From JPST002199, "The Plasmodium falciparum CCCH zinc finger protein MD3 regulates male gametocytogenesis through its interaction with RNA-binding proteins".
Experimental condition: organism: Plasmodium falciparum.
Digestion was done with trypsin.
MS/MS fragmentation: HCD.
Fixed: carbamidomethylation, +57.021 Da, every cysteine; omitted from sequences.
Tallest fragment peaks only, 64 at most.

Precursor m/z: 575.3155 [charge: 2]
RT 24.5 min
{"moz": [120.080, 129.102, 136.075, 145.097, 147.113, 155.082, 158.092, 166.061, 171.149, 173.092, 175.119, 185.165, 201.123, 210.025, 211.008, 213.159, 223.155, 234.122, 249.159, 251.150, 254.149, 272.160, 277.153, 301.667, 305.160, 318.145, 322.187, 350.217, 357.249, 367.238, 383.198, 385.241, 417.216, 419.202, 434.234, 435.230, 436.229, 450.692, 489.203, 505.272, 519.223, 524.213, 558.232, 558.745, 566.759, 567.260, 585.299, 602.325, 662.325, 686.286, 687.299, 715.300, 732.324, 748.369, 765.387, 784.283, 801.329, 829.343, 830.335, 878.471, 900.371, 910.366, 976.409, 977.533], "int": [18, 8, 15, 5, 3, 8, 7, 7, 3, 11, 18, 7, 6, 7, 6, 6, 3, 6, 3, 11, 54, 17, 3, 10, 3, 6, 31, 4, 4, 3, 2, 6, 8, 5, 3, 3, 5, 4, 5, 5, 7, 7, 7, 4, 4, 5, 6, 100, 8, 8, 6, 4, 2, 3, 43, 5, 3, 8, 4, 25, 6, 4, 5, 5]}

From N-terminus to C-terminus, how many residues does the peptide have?
Number of residues: 11.

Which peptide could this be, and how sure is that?
  ATVLYPATTGR, 99%

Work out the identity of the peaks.
y1 +R = 175.119, y4 +TTG = 434.234, y5 +A = 505.272, y6 +P = 602.325, y6++ = 301.667, y7 +Y = 765.387, y7++ = 383.198, y8 +L = 878.471, y9 +V = 977.533, b2 +AT = 173.092, b3 +V = 272.160, b4 +L = 385.241, y1-NH3 = 158.092, y6-NH3 = 585.299, b2-H2O = 155.082, b3-H2O = 254.149, a2 = 145.097, a4 = 357.249, internal-VL-CO = 185.165, internal-TV = 201.123, internal-VL = 213.159, internal-LY-CO = 249.159, internal-LY = 277.153, immonium Y = 136.075

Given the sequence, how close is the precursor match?
Against the calculated m/z of 575.3168, the error is -2.2 ppm.

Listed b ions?
b2, b3 and b4.